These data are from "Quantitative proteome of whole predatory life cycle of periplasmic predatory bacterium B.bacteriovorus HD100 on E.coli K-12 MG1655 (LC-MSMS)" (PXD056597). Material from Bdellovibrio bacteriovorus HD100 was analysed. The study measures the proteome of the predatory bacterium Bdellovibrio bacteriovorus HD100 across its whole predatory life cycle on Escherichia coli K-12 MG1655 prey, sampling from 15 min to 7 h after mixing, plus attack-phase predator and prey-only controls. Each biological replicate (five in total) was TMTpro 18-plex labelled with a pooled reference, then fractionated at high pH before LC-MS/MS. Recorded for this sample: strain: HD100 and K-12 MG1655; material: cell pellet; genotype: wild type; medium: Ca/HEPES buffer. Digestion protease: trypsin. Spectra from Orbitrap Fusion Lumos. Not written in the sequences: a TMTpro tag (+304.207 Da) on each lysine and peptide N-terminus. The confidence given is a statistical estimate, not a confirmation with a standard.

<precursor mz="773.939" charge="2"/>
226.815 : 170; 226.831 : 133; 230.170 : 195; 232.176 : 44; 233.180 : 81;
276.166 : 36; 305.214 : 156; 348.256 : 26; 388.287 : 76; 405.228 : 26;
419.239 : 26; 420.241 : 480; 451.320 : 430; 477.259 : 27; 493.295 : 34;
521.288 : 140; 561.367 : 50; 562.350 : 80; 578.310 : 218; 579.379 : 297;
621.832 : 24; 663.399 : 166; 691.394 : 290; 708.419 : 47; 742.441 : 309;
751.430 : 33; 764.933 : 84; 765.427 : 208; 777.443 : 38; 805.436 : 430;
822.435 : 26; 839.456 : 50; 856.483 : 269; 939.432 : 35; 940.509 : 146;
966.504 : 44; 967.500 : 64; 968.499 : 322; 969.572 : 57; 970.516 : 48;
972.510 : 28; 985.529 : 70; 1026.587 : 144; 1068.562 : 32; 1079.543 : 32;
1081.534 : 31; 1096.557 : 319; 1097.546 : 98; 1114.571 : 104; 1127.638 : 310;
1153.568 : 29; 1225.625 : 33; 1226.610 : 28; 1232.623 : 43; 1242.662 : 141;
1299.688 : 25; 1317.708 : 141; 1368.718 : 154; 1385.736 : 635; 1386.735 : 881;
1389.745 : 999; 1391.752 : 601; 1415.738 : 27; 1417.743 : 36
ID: DTGLNYQK
Estimated confidence: almost certain, 99%
Alternative assignments: none
Modifications: only the fixed ones | Chemical formula: C56[13C]14H113N13[15N]4O21 | Intensity explained: 49% | Backbone bonds with an ion: 7 of 7 | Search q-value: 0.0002 | From protein: RNA polymerase sigma factor SigA (rpoD, Q6MR57) | Residues: 318-325 | Neutral mass: 1545.863 Da | Order not fixed by the main ion series: none
Ion assignments: 420.24: b(1), 805.44: b(5), 451.32: y(1), 968.50: b(6), 1096.56: b(7), 1127.64: y(7), 742.44: y(3), 579.38: y(2), 691.39: b(4), 856.48: y(4), 578.31: b(3), 765.43: precursor-NH3(2+), 663.40: a(4), 305.21: intact tag, 940.51: a(6), 1026.59: y(6), 521.29: b(2), 764.93: precursor-H2O(2+), 562.35: y(2)-NH3, 969.57: y(5), 839.46: y(4)-NH3, 561.37: y(2)-H2O, 777.44: a(5), 493.30: a(2), 1068.56: a(7)